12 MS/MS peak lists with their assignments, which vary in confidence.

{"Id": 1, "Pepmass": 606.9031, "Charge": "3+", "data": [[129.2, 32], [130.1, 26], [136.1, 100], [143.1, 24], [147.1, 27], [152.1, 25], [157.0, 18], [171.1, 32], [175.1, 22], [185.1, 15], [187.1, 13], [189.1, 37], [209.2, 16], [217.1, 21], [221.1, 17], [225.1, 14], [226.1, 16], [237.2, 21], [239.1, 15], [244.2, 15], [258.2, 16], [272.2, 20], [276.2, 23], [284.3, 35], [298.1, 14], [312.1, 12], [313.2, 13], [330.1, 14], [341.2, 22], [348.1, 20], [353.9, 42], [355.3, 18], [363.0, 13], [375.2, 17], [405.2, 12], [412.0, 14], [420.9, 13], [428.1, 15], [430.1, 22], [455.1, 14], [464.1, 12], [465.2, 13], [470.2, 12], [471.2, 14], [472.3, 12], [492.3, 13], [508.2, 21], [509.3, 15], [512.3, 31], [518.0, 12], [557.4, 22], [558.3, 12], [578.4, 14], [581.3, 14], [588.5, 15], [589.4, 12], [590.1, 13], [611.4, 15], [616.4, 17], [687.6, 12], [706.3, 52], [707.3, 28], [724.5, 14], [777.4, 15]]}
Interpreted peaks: y1 +K 147.1; y2 +E 276.2; y3 +V 375.2; y4 +H 512.3; y5 +V 611.4; y6 +I 724.5; y8^2 +SD 464.1; b2 +SE 217.1; y1-H2O 129.2; a2 189.1
Rank 1: SENNS[+79.9663]S[+79.9663]NSDIVHVEK
How sure: tentative, 40%
Other candidates: SENNSS[+79.9663]NS[+79.9663]DIVHVEK (doubtful, 25%); SENNS[+79.9663]SNS[+79.9663]DIVHVEK (doubtful, 20%); S[+79.9663]ENNSS[+79.9663]NSDIVHVEK (doubtful, 5%)
Positional isomers that this scan does not fully resolve.
Precursor neutral mass: 1817.687 Da

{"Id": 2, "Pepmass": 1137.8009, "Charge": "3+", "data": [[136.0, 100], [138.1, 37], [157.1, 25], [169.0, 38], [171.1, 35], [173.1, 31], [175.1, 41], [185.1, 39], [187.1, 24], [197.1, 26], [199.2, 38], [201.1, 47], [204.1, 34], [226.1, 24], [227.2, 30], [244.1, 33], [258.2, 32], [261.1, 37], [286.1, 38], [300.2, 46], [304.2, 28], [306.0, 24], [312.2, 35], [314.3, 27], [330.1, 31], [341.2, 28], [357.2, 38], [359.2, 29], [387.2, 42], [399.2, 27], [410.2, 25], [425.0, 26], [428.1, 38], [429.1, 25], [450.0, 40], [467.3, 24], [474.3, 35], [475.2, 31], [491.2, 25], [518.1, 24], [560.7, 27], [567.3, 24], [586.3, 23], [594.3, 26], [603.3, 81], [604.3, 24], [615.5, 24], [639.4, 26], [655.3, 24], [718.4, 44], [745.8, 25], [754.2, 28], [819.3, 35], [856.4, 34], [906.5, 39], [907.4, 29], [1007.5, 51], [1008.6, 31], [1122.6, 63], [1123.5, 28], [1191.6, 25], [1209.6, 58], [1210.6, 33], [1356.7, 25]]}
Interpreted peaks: no assignments
Rank 1: no peptide assigned
Precursor neutral mass: 3410.381 Da

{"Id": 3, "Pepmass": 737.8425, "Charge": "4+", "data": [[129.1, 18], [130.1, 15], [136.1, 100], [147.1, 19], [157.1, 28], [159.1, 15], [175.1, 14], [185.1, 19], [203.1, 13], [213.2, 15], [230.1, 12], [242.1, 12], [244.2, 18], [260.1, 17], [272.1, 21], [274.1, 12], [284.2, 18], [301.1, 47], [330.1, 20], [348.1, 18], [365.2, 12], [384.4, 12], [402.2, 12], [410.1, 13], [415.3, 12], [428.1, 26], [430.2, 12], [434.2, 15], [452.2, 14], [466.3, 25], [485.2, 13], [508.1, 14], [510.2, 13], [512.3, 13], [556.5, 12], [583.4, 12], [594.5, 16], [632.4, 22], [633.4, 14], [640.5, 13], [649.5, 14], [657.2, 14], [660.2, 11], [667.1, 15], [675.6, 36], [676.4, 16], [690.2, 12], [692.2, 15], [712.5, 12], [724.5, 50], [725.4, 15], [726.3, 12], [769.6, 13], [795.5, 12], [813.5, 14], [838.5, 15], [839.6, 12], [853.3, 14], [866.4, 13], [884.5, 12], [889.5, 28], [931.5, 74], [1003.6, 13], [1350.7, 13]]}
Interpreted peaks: y1 +K 147.1; y2 +L 260.1; y6 632.4; y12 1350.7; y13^2 +P 724.5; y19^3 660.2; b2 +SP 185.1; b5 +PVA 452.2; b6 +M 583.4; b7 +E 712.5; b8 +T 813.5; y1-H2O 129.1; y2-H2O 242.1; y4-H2O 430.2; y8-H3PO4 838.5; y13-H3PO4^2 675.6; b5-H2O 434.2; b9-H2O 866.4; b14-H2O^2 657.2; a2 157.1
Rank 1: SPPVAMETASTGMAAVPDALDHS[+79.9663]PSSTLK
How sure: leaning, 80%
Other candidates: SPPVAMETASTGMAAVPDALDHSPSS[+79.9663]TLK (doubtful, 10%)
Positional isomers that this scan does not fully resolve.
Precursor neutral mass: 2947.341 Da

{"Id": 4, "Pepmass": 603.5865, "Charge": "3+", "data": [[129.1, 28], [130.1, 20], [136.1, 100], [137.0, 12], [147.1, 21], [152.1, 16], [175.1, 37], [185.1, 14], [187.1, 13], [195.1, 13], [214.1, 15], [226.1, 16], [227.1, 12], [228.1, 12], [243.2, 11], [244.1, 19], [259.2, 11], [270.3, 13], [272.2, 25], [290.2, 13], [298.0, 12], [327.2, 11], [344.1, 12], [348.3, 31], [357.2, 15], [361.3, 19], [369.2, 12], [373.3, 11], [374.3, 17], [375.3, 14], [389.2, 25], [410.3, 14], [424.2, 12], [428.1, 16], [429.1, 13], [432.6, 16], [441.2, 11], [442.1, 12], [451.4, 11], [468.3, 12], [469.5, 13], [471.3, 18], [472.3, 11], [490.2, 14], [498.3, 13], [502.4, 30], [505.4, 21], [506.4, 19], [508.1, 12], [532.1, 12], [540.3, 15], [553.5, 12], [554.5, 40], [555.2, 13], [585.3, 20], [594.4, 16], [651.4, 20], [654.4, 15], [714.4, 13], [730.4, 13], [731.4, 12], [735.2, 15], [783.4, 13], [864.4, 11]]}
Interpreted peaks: y1 +R 175.1; y2 +D 290.2; y3 +V 389.2; y4 +L 502.4; b2 +RI 270.3; b2^2 136.1; b3 +S 357.2; b10^2 654.4; y2-H2O 272.2; y5-H2O 585.3; y6-NH3 714.4; b9-H3PO4^2 554.5; a1 129.1
Rank 1: RISET[+79.9663]S[+79.9663]EDQTLVDR
How sure: tentative, 55%
Other candidates: RIS[+79.9663]ETS[+79.9663]EDQTLVDR (doubtful, 15%); RIS[+79.9663]ET[+79.9663]SEDQTLVDR (doubtful, 10%); RISETS[+79.9663]EDQT[+79.9663]LVDR (doubtful, 5%)
Positional isomers that this scan does not fully resolve.
Precursor neutral mass: 1807.738 Da

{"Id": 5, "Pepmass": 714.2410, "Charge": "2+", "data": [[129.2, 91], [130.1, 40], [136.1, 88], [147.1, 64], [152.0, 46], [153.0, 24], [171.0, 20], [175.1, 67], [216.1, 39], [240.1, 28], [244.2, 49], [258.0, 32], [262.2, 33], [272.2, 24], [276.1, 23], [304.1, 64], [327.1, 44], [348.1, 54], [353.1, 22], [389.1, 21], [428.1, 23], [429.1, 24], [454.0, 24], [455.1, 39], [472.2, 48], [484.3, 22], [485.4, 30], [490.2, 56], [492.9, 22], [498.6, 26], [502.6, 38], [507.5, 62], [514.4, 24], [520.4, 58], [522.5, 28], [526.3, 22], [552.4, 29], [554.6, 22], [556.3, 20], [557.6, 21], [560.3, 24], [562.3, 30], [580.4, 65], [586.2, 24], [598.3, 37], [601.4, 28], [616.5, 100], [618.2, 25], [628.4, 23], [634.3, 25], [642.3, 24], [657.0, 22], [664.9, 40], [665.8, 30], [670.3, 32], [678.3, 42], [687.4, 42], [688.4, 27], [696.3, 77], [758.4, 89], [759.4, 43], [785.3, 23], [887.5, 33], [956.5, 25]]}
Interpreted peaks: y2 +ER 304.1; y4 +GE 490.2; y5 +Q 618.2; y6 +S[+79.9663] 785.3; b3 +SST 276.1; y6-H3PO4 687.4; y7-H3PO4 758.4; y8-H3PO4 887.5; b3-H2O 258.0; a2 147.1; y1 or b2 175.1; parent-H3PO4^2 664.9; y7-H3PO4+i 759.4
Rank 1: SSTS[+79.9663]EAS[+79.9663]QGEER
How sure: tentative, 45%
Other candidates: SS[+79.9663]TSEAS[+79.9663]QGEER (doubtful, 30%); S[+79.9663]STSEAS[+79.9663]QGEER (doubtful, 15%); SST[+79.9663]SEAS[+79.9663]QGEER (doubtful, 5%)
Positional isomers that this scan does not fully resolve.
Precursor neutral mass: 1426.467 Da

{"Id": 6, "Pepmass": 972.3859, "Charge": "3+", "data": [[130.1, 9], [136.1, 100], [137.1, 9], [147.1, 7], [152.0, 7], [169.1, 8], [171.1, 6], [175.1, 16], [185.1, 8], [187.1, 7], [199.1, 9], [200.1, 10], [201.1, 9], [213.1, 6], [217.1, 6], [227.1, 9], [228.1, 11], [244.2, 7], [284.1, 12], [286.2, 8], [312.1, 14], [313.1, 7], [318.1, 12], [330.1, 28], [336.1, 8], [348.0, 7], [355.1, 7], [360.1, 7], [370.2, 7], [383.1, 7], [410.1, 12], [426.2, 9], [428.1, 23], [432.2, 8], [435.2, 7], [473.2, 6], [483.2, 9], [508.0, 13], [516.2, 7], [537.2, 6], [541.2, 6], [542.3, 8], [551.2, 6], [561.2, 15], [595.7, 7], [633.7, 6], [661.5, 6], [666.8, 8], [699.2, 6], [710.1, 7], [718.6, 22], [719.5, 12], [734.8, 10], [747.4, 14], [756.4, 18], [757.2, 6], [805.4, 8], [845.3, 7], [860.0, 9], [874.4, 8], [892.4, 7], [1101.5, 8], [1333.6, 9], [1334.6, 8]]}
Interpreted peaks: no assignments
Rank 1: no peptide assigned
Precursor neutral mass: 2914.136 Da

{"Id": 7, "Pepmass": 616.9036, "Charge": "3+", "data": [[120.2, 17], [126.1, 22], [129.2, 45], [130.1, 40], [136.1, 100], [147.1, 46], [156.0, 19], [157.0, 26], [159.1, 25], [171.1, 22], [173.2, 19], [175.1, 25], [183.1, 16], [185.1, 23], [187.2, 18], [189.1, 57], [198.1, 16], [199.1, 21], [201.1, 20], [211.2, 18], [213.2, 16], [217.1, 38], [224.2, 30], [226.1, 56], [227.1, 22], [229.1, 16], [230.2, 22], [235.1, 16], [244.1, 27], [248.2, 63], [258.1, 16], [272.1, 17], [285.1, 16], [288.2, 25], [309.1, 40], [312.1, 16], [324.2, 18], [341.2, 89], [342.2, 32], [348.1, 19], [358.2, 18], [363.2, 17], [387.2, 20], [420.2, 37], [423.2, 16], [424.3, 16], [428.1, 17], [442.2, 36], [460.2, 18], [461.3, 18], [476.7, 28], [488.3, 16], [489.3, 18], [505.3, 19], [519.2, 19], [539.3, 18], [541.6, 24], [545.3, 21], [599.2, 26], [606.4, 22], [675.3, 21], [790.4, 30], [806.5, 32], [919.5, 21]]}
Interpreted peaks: y1 +K 147.1; y2 +T 248.2; y3 +D 363.2; y4 +G 420.2; y5 +W 606.4; y6^2 +S[+79.9663] 387.2; b2 +SE 217.1; b4 +PQ 442.2; y1-H2O 129.2; y2-H2O 230.2; y6-H3PO4 675.3; y8-H3PO4^2 460.2; b2-H2O 199.1; a2 189.1; Imm-F 120.2; Imm-W 159.1
Rank 1: SEPQDFQEDS[+79.9663]WGDTK
How sure: confident, 99%
Monoisotopic mass: 1847.6887 Da
Intensity explained: 29%
Precursor neutral mass: 1847.689 Da
Order not fixed by the main ion series: S1-E2, P3-Q4, D5-D9

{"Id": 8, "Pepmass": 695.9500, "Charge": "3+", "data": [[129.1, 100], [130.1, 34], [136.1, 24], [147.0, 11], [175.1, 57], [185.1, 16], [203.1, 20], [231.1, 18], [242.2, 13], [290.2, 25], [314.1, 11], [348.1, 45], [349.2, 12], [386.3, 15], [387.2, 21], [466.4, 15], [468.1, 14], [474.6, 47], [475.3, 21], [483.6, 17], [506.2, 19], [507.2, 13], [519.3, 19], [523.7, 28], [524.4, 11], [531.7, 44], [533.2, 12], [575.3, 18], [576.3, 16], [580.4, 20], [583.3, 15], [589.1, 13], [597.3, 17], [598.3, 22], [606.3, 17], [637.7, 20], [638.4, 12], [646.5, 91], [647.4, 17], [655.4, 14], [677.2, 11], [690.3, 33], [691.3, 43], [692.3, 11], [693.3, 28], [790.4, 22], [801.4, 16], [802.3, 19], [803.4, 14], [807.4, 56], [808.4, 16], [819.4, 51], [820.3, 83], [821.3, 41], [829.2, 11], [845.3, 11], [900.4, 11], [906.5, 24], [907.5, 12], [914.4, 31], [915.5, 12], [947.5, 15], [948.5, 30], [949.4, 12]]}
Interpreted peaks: y1 +K 147.0; y4 +DQE 519.3; y5 +S 606.3; y6 +S 693.3; y7 +N 807.4; y8 +V 906.5; y14^2 820.3; b2 +DS 203.1; b7 845.3; y1-H2O 129.1; y3-H2O 386.3; y3-NH3 387.2; y7-NH3 790.4; b2-H2O 185.1; b3-H2O 314.1; b8-H3PO4 914.4; b9-H3PO4^2 506.2; a2 175.1; parent-H2O^3 690.3; y7+i 808.4; y8+i 907.5; b8-H3PO4+i 915.5
Rank 1: DSEDNRQS[+79.9663]PAVNSSDQEK
How sure: confident, 99%
Monoisotopic mass: 2084.8284 Da
Intensity explained: 40%
Precursor neutral mass: 2084.828 Da
Order not fixed by the main ion series: D1-S2, E3-D4, N5-Q7, S8-A10, D15-E17

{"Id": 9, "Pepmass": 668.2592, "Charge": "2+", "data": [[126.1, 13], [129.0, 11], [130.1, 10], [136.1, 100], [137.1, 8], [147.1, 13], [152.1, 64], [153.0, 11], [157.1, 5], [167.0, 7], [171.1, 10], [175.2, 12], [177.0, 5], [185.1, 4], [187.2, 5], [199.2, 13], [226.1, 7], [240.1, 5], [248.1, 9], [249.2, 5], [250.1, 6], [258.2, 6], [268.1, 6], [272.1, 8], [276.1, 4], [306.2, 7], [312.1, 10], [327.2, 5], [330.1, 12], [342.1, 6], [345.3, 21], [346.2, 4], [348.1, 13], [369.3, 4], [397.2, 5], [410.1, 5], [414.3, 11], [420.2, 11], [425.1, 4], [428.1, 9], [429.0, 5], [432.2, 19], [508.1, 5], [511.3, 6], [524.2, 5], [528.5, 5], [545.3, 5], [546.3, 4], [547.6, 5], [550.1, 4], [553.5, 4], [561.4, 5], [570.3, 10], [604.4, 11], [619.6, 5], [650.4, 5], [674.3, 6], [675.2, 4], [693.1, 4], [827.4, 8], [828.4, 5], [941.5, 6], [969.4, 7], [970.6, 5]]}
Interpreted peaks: y1 +K 147.1; y2 +T 248.1; y3 +P 345.3; y4 +S 432.2; y5 +I 545.3; y6 +E 674.3; b2 +TP 199.2; y1-H2O 129.0; y3-H2O 327.2; y4-H2O 414.3; b3-H3PO4 268.1; b3-H2O 348.1; b6-H3PO4 693.1; a2 171.1
Rank 1: TPS[+79.9663]S[+79.9663]EEISPTK
How sure: leaning, 65%
Other candidates: T[+79.9663]PS[+79.9663]SEEISPTK (doubtful, 15%); T[+79.9663]PSS[+79.9663]EEISPTK (doubtful, 15%)
Positional isomers that this scan does not fully resolve.
Precursor neutral mass: 1334.504 Da

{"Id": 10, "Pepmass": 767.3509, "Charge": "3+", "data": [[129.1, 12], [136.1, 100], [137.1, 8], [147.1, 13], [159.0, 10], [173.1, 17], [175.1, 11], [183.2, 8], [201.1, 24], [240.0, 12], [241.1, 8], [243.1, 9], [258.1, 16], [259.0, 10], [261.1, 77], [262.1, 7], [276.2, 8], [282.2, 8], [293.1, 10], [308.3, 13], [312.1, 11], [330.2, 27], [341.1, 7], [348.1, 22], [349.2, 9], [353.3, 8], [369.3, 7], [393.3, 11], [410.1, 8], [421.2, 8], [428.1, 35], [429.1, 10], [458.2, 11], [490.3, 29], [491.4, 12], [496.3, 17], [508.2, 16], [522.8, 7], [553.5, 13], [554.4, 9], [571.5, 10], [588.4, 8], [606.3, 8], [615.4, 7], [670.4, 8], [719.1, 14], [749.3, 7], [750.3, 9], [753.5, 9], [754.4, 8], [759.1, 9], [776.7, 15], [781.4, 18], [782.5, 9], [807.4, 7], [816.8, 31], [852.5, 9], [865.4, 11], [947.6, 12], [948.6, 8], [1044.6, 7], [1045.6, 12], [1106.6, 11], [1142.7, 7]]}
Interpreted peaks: y1 +R 175.1; y4 +PHS 496.3; y7 +PST 781.4; y9 +PS[+79.9663] 1045.6; y10 +P 1142.7; y14^2 816.8; y15^2 +P 865.4; b2 +AE 201.1; b3 +E 330.2; b4 +Q 458.2; b15^2 852.5; y9-H3PO4 947.6; y10-H3PO4 1044.6; y10-H3PO4^2 522.8; y11-H3PO4^2 606.3; b2-H2O 183.2; b3-H2O 312.1; a2 173.1; y7+i 782.5; y9-H3PO4+i 948.6
Rank 1: AEEQLPPLLS[+79.9663]PPS[+79.9663]PSTPHSR
How sure: fairly confident, 90%
Other candidates: AEEQLPPLLS[+79.9663]PPSPST[+79.9663]PHSR (doubtful, 5%)
Positional isomers that this scan does not fully resolve.
Monoisotopic mass: 2299.0287 Da
Intensity explained: 29%
Precursor neutral mass: 2299.031 Da
Order not fixed by the main ion series: A1-E2, P7-S10, P12-S13, P14-S15, P17-S19

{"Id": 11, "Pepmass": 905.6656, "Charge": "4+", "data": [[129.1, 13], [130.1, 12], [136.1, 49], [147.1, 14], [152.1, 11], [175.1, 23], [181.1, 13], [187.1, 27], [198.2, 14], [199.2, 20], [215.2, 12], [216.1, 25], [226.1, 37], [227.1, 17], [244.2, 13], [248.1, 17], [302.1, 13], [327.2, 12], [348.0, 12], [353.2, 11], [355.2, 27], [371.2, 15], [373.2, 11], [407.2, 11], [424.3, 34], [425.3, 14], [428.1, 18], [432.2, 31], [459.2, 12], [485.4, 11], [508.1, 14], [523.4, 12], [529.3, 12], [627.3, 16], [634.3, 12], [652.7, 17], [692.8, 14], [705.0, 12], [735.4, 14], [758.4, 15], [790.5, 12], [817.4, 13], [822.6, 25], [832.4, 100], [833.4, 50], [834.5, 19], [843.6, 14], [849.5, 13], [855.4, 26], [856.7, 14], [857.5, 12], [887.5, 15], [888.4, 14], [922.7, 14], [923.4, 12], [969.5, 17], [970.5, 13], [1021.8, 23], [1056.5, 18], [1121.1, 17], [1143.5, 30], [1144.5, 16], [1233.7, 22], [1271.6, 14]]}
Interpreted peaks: y1 +R 175.1; y3 +QE 432.2; y5 +SD 634.3; y6 +T 735.4; y7 +P 832.4; y8 +H 969.5; y8^2 485.4; y9 +S 1056.5; y10 +S 1143.5; y11 +Q 1271.6; y12^2 +L 692.8; y15^2 +SLT 843.6; y17^2 +AS 922.7; y19^2 +PT 1021.8; b2 +SQ 216.1; b4 +QD 459.2; b7 +EGI 758.4; b2-H2O 198.2; b3-NH3 327.2; y22^2 or b24-H3PO4^2 1233.7; y7+i 833.4; y8+i 970.5; y10+i 1144.5
Rank 1: SQQDEGIVTVPQES[+79.9663]PTASSLTLQSSHPTSDQER
How sure: leaning, 80%
Other candidates: SQQDEGIVT[+79.9663]VPQESPTASSLTLQSSHPTSDQER (doubtful, 10%)
Positional isomers that this scan does not fully resolve.
Precursor neutral mass: 3618.633 Da

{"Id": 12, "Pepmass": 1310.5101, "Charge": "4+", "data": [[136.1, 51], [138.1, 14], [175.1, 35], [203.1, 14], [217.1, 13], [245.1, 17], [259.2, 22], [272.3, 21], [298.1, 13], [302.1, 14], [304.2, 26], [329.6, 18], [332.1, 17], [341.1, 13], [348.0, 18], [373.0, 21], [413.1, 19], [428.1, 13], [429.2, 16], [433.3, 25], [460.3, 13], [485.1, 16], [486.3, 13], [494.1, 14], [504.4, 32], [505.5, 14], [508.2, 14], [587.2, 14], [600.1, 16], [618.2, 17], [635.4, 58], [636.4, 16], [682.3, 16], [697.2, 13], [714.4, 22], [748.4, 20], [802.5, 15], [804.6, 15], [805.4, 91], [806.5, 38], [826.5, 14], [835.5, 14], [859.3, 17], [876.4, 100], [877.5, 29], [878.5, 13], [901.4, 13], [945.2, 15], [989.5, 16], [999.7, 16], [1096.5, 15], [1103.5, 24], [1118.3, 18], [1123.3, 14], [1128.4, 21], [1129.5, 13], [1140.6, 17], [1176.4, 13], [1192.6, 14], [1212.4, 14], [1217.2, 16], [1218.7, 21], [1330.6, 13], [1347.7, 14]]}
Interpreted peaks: no assignments
Rank 1: no reliable match
Precursor neutral mass: 5238.011 Da

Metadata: Origin (species): Mus musculus. The mass spectrometer used for acquisition was Orbitrap Fusion Lumos. Fragment masses are of low resolution, good to about 0.5 m/z.